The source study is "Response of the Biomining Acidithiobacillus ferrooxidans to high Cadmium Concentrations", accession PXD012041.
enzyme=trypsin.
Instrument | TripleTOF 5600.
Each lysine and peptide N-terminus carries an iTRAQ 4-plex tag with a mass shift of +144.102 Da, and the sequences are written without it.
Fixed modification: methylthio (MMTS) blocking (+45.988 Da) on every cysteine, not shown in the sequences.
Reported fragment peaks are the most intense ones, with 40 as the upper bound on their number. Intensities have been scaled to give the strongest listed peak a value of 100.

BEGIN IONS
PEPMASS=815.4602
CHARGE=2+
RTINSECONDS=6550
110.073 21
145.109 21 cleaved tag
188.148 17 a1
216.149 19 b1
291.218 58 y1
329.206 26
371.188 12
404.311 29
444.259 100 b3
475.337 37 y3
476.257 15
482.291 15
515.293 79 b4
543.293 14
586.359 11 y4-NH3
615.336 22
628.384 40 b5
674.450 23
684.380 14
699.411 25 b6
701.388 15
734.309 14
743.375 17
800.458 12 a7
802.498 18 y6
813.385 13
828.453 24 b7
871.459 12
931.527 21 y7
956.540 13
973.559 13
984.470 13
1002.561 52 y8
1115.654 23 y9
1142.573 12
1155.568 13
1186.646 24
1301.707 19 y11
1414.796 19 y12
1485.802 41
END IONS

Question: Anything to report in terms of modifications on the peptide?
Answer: No modifications to list.

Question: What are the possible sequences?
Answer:
- ALDALAEQAQALK: 0.99

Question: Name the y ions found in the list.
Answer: y1, y3, y6, y7, y8, y9, y11 and y12.

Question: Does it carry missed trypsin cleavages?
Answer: Zero.

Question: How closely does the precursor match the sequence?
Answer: The error is -17.3 ppm, given a calculated m/z of 815.4743.

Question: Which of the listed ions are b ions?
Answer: b1, b3, b4, b5, b6 and b7.